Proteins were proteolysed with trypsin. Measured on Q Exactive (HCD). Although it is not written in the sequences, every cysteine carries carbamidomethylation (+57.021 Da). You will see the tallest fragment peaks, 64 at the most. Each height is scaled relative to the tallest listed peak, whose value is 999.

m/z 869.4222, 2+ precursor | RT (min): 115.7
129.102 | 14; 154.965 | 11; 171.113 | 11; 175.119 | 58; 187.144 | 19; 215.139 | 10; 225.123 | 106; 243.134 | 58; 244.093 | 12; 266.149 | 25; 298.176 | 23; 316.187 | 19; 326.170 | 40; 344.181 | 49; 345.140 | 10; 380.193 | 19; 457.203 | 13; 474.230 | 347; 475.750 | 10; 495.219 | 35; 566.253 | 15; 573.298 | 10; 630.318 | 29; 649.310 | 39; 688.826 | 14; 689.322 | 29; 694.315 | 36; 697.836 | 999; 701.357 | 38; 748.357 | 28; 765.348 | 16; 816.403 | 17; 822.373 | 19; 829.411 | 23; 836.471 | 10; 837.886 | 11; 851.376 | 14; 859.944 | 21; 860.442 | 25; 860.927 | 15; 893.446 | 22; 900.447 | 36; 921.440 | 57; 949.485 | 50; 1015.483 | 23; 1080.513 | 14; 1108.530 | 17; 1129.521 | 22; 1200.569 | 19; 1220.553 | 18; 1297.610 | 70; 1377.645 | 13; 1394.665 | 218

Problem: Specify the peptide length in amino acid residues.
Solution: Residue count: 17.

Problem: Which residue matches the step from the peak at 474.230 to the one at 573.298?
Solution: Observed difference: 99.068. Matching residue: valine (V). Residue mass: 99.068.

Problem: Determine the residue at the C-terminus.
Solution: Residue: arginine (R).

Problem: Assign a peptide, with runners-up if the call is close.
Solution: (ac)-SLTPPANDAQAGVPSDR [confident, 99%]

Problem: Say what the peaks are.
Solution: 175.12 y1; 474.23 y4; 573.30 y5; 630.32 y6; 701.36 y7; 829.41 y8; 900.45 y9; 1015.48 y10; 1129.52 y11; 1200.57 y12; 1297.61 y13; 649.31 y13 2+; 1394.67 y14; 697.84 y14 2+; 748.36 y15 2+; 243.13 b2; 344.18 b3; 1108.53 b11; 457.20 y4-NH3; 1377.65 y14-NH3; 688.83 y14-H2O 2+; 689.32 y14-NH3 2+; 225.12 b2-H2O; 326.17 b3-H2O; 215.14 a2; 316.19 a3; 266.15 int(PPA); 380.19 int(PPAN); 495.22 int(PPAND); 566.25 int(PPANDA)